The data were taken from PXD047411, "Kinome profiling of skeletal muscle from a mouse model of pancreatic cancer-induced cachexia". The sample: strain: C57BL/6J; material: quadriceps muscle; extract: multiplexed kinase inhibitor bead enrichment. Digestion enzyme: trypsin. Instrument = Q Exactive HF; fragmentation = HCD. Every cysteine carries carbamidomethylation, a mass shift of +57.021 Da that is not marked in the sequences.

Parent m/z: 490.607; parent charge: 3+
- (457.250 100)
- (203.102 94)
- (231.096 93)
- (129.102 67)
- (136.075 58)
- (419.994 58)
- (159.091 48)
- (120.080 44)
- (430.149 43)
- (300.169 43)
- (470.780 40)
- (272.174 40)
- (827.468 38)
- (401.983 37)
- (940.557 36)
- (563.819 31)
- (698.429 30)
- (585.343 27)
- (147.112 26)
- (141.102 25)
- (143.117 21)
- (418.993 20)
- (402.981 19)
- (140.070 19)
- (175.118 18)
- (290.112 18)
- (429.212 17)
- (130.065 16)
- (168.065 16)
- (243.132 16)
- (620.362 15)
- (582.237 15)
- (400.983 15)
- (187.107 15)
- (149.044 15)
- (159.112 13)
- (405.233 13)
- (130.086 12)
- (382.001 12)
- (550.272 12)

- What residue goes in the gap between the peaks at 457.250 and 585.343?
  The two peaks differ by 128.093; this matches lysine (K), residue mass 128.095.

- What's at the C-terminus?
  Arginine (R).

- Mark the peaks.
  imm. W	159.09
y1	175.12
a2	203.10
b2	231.10
int EI	243.13
int IW-28	272.17
int IW	300.17
y7-18^2	405.23
int EIW	429.21
y4	457.25
y8^2	470.78
y9^2	563.82
y5	585.34
y10^2	620.36
y6	698.43
y7	827.47
y8	940.56

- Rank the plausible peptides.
  TEIWLELKPQGR
Assignment confidence: secure, 99%
Next best: -